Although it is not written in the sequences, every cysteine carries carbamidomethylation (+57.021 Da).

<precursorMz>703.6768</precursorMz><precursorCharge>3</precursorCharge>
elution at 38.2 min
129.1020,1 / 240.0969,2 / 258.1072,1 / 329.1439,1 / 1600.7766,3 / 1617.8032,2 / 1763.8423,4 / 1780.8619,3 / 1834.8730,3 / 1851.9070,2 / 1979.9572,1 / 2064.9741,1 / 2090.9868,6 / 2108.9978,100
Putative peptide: [Acetyl]-SQAYSSSQRVSSYRRTFG
Probability correct: 60%
Other contenders: anything else, 40%
Measured neutral mass: 2108.009 Da
Peaks accounted for: 240.10: b2-H2O; 258.11: b2; 329.14: b3; 1600.78: y14-NH3; 1617.80: y14; 1763.84: y15-NH3; 1780.86: y15; 1834.87: y16-NH3; 1851.91: y16; 1979.96: y17; 2109.00: parent

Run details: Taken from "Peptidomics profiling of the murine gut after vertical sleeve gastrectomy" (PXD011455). The analysed material came from Mus musculus. Experimental condition: extract: 80% acetonitrile supernatant, HLB solid phase extraction, reduced and alkylated peptides. Proteolytic digestion was not part of the sample preparation. Data were collected on Q Exactive.